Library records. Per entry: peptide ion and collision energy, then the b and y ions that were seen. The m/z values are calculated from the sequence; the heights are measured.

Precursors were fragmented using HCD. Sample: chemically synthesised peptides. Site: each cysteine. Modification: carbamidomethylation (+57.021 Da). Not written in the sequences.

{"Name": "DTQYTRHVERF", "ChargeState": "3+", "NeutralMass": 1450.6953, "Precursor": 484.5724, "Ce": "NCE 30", "mass": [217.082, 226.119, 322.187, 344.182, 345.140, 422.233, 451.230, 451.709, 472.757, 501.244, 550.298, 554.288, 618.318, 668.841, 687.357, 765.353, 902.411], "int": [130, 10, 40, 30, 20, 50, 80, 20, 290, 10, 90, 939, 999, 70, 50, 30, 20], "assignment": ["b2", "y3²⁺", "y2", "y5²⁺", "b3", "y6²⁺", "y3", "b7²⁺", "y7²⁺", "b8²⁺", "y4", "y8²⁺", "y9²⁺", "y10²⁺", "y5", "b6", "b7"]}

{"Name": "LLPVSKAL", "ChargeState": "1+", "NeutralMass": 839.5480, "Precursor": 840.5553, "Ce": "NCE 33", "mass": [203.139, 227.175, 324.228, 331.234, 418.266, 423.297, 510.329, 614.387, 638.424, 709.461, 727.471], "int": [10, 200, 240, 250, 420, 60, 60, 999, 60, 350, 70], "assignment": ["y2", "b2", "b3", "y3", "y4", "b4", "b5", "y6", "b6", "b7", "y7"]}

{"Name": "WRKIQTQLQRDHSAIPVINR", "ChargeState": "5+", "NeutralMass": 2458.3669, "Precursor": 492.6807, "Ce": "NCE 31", "mass": [175.119, 289.162, 299.687, 402.246, 471.283, 485.272, 501.314, 527.811, 530.959, 559.969, 561.307, 583.324, 583.648, 598.367, 621.343, 712.425, 727.405, 795.934, 839.450, 874.969], "int": [100, 100, 549, 629, 30, 100, 340, 20, 430, 709, 20, 20, 709, 999, 90, 10, 100, 50, 20, 120], "assignment": ["y1", "y2", "y5²⁺", "y3", "b3", "b11³⁺", "y4", "b8²⁺", "b12³⁺", "b13³⁺", "y10²⁺", "y15³⁺", "b14³⁺", "y5", "b15³⁺", "b5", "b11²⁺", "b12²⁺", "b13²⁺", "b14²⁺"]}

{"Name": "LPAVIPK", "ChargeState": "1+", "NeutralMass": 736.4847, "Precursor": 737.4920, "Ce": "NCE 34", "mass": [147.113, 211.144, 244.166, 282.181, 357.250, 381.250, 456.318, 494.334, 624.408], "int": [30, 60, 300, 250, 110, 999, 20, 280, 30], "assignment": ["y1", "b2", "y2", "b3", "y3", "b4", "y4", "b5", "y6"]}

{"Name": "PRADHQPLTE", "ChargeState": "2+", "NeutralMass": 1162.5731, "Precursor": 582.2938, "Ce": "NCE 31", "mass": [148.060, 249.108, 254.161, 353.175, 362.192, 401.701, 440.225, 458.243, 459.245, 508.767, 577.284, 587.304, 705.343, 724.362, 915.480], "int": [110, 200, 40, 689, 30, 430, 170, 460, 470, 150, 240, 40, 999, 30, 80], "assignment": ["y1", "y2", "b2", "b6²⁺", "y3", "b7²⁺", "b4", "b8²⁺", "y4", "b9²⁺", "b5", "y5", "b6", "y6", "b8"]}

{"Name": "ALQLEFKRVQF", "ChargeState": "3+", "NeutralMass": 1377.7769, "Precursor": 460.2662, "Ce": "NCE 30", "mass": [166.086, 185.128, 294.145, 313.187, 412.742, 477.264, 533.806, 549.314, 597.835, 654.377, 677.409, 824.478, 953.520, 1066.604], "int": [100, 400, 50, 50, 350, 175, 824, 200, 999, 524, 225, 425, 450, 150], "assignment": ["y1", "b2", "y2", "b3", "y6²⁺", "y7²⁺", "y8²⁺", "y4", "y9²⁺", "y10²⁺", "y5", "y6", "y7", "y8"]}

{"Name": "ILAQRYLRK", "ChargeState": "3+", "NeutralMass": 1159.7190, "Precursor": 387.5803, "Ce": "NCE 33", "mass": [147.113, 227.175, 303.214, 416.298, 432.264, 467.783, 524.325, 579.361, 745.436], "int": [30, 50, 20, 20, 50, 979, 999, 50, 20], "assignment": ["y1", "b2", "y2", "y3", "y6²⁺", "y7²⁺", "y8²⁺", "y4", "b6"]}

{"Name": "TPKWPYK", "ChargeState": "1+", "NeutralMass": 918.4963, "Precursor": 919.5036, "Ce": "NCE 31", "mass": [147.113, 199.108, 310.176, 327.203, 407.229, 513.282, 593.308, 610.335, 721.403, 773.398, 818.456], "int": [20, 20, 30, 210, 350, 999, 410, 40, 200, 60, 80], "assignment": ["y1", "b2", "y2", "b3", "y3", "b4", "y4", "b5", "y5", "b6", "y6"]}

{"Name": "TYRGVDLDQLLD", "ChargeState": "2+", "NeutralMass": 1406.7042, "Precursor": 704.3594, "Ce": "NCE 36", "mass": [134.045, 247.129, 265.118, 346.672, 403.214, 421.219, 460.727, 577.309, 581.299, 692.336, 805.420, 920.447, 1048.506, 1143.600, 1161.590], "int": [20, 210, 30, 50, 50, 70, 200, 120, 50, 579, 260, 999, 989, 20, 240], "assignment": ["y1", "y2", "b2", "b6²⁺", "b7²⁺", "b3", "b8²⁺", "b5", "b10²⁺", "b6", "b7", "b8", "b9", "y10", "b10"]}